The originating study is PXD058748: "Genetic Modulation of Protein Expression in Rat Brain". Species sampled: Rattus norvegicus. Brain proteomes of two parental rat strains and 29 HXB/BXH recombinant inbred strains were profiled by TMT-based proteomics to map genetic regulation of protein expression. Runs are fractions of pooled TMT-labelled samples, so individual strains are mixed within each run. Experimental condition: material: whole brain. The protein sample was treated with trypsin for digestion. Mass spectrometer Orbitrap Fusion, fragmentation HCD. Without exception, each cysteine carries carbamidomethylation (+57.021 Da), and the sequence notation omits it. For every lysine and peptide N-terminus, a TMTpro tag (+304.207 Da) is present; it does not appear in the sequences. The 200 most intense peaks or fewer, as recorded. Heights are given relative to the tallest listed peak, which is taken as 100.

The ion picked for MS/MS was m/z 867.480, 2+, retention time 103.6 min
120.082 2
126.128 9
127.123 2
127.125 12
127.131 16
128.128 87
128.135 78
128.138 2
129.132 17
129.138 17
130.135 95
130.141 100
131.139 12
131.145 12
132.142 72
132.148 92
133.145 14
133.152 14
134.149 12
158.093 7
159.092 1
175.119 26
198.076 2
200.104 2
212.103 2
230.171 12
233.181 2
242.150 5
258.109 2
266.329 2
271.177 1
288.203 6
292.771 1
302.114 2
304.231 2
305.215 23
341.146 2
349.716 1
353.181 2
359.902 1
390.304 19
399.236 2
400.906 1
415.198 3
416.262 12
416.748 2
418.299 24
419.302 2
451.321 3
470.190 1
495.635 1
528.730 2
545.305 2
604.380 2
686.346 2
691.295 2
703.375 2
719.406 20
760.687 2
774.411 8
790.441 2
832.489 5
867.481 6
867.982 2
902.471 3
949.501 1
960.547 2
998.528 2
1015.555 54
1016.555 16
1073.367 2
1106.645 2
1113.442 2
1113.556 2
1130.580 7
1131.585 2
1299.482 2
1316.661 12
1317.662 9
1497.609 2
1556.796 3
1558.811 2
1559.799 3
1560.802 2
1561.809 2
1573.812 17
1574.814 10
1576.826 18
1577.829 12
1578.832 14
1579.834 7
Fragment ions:
175.119  y1 +R
288.203  y2 +L
416.262  y3 +Q
545.305  y4 +E
703.375  y6 +GT
774.411  y7 +A
902.471  y8 +Q
1015.555  y9 +L
1130.580  y10 +D
1316.661  y11 +W
418.299  b1 +I
604.380  b2 +W
719.406  b3 +D
832.489  b4 +L
960.547  b5 +Q
158.093  y1-NH3
271.177  y2-NH3
399.236  y3-NH3
686.346  y6-NH3
998.528  y9-NH3
1113.556  y10-NH3
390.304  a1
867.481  precursor 2+
200.104  internal QA
242.150  internal LQ
258.109  internal EQ
302.114  internal WD
415.198  internal WDL
159.092  immonium W
305.215  intact tag
126.128  reporter ion
127.123  reporter ion
127.125  reporter ion
127.131  reporter ion
128.128  reporter ion
128.135  reporter ion
128.138  reporter ion
129.132  reporter ion
129.138  reporter ion
130.135  reporter ion
130.141  reporter ion
131.139  reporter ion
131.145  reporter ion
132.142  reporter ion
132.148  reporter ion
133.145  reporter ion
133.152  reporter ion
134.149  reporter ion
419.302  b1 isotope
867.982  precursor 2+ isotope
1016.555  y9 isotope
1131.585  y10 isotope
1317.662  y11 isotope
Best hit: IWDLQAGTEQLR
Confidence: confident
Formula: C71[13C]7H125N19[15N]2O23
Calculated monoisotopic mass: 1732.9433 Da
Backbone bonds with an ion: 10 of 11
Residues whose order the peaks leave open: G7-T8